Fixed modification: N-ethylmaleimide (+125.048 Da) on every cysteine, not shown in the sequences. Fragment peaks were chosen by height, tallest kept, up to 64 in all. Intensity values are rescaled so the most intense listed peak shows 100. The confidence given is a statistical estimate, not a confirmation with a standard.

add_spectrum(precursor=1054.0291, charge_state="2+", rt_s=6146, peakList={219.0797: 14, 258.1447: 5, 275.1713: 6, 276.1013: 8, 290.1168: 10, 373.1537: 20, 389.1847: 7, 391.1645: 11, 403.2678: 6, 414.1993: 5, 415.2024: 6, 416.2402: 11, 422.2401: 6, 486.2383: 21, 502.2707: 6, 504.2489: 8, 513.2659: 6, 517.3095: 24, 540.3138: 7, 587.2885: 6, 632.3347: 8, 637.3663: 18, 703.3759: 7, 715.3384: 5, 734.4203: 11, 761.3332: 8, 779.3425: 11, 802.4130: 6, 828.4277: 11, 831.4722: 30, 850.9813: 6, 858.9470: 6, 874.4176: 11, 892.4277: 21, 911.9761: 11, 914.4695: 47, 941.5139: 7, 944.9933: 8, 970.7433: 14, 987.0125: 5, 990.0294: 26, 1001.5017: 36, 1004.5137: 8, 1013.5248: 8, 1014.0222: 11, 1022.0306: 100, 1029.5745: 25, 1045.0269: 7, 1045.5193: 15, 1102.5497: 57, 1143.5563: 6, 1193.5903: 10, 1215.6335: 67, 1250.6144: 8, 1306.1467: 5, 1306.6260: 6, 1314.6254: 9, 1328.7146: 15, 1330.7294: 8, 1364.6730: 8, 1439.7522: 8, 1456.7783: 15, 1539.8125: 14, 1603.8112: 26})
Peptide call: AM(ox)ATIM(ox)QIITSPNADNKQK
Certainty: confident
Alternative assignments: n/a
PTMs: oxidation on M2 and oxidation on M6
Theoretical neutral mass: 2106.0449 Da
Mass error: -0.6 ppm
Explained intensity: 71%
Protein match: GH01576p (msk, Q86NK4)
Ions assigned:
b(2) 219.0797
y(2)-NH3 258.1447
y(2) 275.1713
internal M(ox)Q 276.1013
b(3) 290.1168
b(4)-H2O 373.1537
internal IM(ox)Q 389.1847
b(4) 391.1645
y(3) 403.2678
b(5)-H2O 486.2383
internal IM(ox)QI 502.2707
b(5) 504.2489
y(4) 517.3095
b(6)-CH4SO 587.2885
y(5) 632.3347
y(6) 703.3759
b(7)-H2O 761.3332
b(7) 779.3425
y(14)++ 802.4130
b(8)-CH4SO 828.4277
y(15)++ 858.9470
b(8)-H2O 874.4176
b(8) 892.4277
y(8) 914.4695
b(9)-CH4SO 941.5139
y(17)++ 944.9933
y(9) 1001.5017
prec-CH4SO++ 1022.0306
prec-H2O++ 1045.0269
prec-NH3++ 1045.5193
y(10) 1102.5497
b(11) 1193.5903
y(11) 1215.6335
y(12) 1328.7146
y(13)-NH3 1439.7522
y(13) 1456.7783
y(14)-CH4SO 1539.8125
y(14) 1603.8112

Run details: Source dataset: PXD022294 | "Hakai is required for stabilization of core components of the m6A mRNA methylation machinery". Species of origin: Drosophila melanogaster. Recorded for this sample: strain: S2R+; material: cells; genotype: control knockdown (lacZ dsRNA). Peptides were produced with trypsin as the protease. Precursors were fragmented using HCD; instrument: Q Exactive Plus.